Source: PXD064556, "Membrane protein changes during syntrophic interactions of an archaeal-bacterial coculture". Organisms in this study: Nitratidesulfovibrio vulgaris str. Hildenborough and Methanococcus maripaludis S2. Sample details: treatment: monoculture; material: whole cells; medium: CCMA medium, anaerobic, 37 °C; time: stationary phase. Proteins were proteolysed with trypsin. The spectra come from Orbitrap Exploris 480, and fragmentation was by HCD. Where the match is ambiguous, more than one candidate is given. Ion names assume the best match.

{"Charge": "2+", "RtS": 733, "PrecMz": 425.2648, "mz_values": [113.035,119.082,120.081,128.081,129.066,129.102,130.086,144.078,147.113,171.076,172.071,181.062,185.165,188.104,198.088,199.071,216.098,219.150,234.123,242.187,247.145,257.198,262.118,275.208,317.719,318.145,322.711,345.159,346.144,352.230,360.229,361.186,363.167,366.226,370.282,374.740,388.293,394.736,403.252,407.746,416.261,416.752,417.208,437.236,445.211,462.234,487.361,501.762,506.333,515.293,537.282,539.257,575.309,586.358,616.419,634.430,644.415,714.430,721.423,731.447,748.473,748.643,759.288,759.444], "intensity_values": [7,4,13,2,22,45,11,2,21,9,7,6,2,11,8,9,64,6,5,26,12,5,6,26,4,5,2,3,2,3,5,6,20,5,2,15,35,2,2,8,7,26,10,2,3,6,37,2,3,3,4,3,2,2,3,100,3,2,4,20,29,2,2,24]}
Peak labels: 120.081 is F immonium | 129.102 is y1-H2O | 130.086 is y1-NH3 | 147.113 is y1 | 188.104 is a2 | 198.088 is b2-H2O | 199.071 is b2-NH3 | 216.098 is b2 | 219.150 is internal FV-CO | 234.123 is internal NF-CO | 242.187 is internal LK | 247.145 is internal FV | 257.198 is y2-H2O | 262.118 is internal NF | 275.208 is y2 | 317.719 is y5++ | 345.159 is b3-H2O | 346.144 is b3-NH3 | 360.229 is internal FVL | 361.186 is internal NFV | 363.167 is b3 | 366.226 is y6-NH3++ | 370.282 is y3-H2O | 374.740 is y6++ | 388.293 is y3 | 416.261 is precursor-H2O++ | 416.752 is precursor-NH3++ | 445.211 is b4-NH3 | 462.234 is b4 | 487.361 is y4 | 634.430 is y5 | 731.447 is y6-NH3 | 748.473 is y6
Peptide: TNFVLKK [99%]
PTMs: none
Intensity explained: 79%
From protein: Conserved archaeal protein (MMP0141, Q6M0X7)
Species: Methanococcus maripaludis
Stretches of unproven order: none